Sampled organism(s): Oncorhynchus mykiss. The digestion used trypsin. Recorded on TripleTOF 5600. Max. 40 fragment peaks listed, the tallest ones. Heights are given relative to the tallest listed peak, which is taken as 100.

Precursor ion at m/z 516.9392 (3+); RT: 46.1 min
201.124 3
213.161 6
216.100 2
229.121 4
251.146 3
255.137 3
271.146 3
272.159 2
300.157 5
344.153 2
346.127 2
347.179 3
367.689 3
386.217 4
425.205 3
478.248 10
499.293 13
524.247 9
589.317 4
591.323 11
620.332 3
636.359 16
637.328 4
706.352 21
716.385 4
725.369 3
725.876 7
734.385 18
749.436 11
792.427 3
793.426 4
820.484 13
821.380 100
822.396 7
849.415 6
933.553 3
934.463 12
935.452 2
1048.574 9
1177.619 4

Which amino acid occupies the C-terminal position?
That is arginine (R).

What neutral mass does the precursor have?
Using (m/z − 1.00728) × 3, the mass is 1547.796 Da.

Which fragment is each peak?
386.217 (y(3)), 499.293 (y(4)), 589.317 (y(10) 2+), 636.359 (y(5)), 725.369 (y(13) 2+), 749.436 (y(6)), 820.484 (y(7)), 933.553 (y(8)), 1048.574 (y(9)), 1177.619 (y(10))

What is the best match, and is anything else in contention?
#1 VGNTEDIALHLNPR (firm, 99%)